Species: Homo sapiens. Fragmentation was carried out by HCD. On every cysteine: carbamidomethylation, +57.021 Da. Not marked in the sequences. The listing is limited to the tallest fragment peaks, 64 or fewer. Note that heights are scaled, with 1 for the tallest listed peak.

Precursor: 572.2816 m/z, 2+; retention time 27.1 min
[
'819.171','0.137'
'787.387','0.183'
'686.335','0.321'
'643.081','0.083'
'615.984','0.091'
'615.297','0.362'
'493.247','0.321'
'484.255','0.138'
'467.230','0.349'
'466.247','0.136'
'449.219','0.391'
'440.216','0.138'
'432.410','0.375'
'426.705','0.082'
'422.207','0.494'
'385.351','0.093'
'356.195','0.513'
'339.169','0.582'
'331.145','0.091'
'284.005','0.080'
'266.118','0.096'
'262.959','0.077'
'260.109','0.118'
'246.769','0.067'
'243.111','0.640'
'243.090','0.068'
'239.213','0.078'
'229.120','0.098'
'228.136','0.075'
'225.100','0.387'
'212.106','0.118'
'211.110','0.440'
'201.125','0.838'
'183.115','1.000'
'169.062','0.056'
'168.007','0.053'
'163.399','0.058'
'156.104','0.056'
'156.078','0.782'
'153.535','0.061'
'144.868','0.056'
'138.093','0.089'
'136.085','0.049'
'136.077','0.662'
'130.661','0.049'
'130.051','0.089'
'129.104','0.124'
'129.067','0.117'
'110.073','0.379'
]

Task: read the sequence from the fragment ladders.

The precursor is at m/z 572.2816, its charge is 2+, and its neutral mass is 1142.549 Da.

y series from the C-terminal end, starting value H2O + H+ (19.018):
y1 156.078: +137.060 = H
y2 243.111: +87.033 = S
y3 356.195: +113.084 = L/I
y4 484.255: +128.060 = Q
y5 615.297: +131.042 = M
y6 686.335: +71.038 = A
y7 787.387: +101.052 = T
How far from the last y ion to MH+? 356.17 = an unresolved gap

Partial sequence: [gap 356.17]TAMQLSH. Read L as L or I.

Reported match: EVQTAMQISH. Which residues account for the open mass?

EVQ accounts for the 356.17 gap (calc. 356.170).
Its calculated mass is 1142.539 Da, and the precursor gives 1142.549.

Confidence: 0.99
Interpreted peaks: 110.073 (imm. H), 156.078 (y1), 201.125 (a2), 211.110 (b2-H2O), 225.100 (y2-H2O), 228.136 (VQ internal), 229.120 (b2), 243.111 (y2), 260.109 (MQ internal), 331.145 (AMQ internal), 339.169 (b3-H2O), 356.195 (y3), 440.216 (b4-H2O), 449.219 (y8-H2O^2), 466.247 (y4-H2O), 467.230 (y4-NH3), 484.255 (y4), 615.297 (y5), 686.335 (y6), 787.387 (y7)